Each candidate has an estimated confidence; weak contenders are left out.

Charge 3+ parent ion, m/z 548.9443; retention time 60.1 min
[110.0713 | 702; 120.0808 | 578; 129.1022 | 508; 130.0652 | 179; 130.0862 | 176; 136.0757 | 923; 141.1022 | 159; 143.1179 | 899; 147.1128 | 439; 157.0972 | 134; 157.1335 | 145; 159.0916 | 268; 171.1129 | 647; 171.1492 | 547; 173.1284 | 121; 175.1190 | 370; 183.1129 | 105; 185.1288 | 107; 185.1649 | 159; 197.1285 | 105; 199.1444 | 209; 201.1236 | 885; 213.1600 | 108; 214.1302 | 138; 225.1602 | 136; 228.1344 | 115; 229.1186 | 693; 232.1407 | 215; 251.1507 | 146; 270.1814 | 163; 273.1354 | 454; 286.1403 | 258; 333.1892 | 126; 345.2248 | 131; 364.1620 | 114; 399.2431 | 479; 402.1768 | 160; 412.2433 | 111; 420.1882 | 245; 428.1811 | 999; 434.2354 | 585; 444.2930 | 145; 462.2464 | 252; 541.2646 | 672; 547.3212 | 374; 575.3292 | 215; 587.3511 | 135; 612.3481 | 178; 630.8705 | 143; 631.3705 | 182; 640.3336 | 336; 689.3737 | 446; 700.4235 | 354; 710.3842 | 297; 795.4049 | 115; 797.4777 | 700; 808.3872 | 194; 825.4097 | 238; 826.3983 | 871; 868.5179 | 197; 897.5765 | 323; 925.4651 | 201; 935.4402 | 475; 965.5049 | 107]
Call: RGTFLNMDYITASR
Assignment confidence: almost certain
Alternative assignments: none
Molecular formula: C71H113N21O22S | Theoretical neutral mass: 1643.8090 Da | Error: +1.3 ppm | Bonds covered: 10 of 13 | Protein match: Elongation factor 4 (lepA, A0A857DFZ2) | Organism: Dehalobacter restrictus | Residues the ladder does not order: R1-G2, T3-F4, A12-S13
Peak labels:
m/z 120.0808: imm(F)
m/z 136.0757: imm(Y)
m/z 175.1190: y1
m/z 214.1302: b2
m/z 333.1892: y3
m/z 434.2354: y4
m/z 462.2464: b4
m/z 547.3212: y5
m/z 575.3292: b5
m/z 689.3737: b6
m/z 710.3842: y6
m/z 808.3872: y7-NH3
m/z 825.4097: y7
m/z 935.4402: b8

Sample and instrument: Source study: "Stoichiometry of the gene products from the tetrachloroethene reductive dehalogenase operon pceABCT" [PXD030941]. Organism: Dehalobacter restrictus. Proteolysis: trypsin. Peptides were fragmented with HCD and the spectra were recorded on Orbitrap Exploris 480.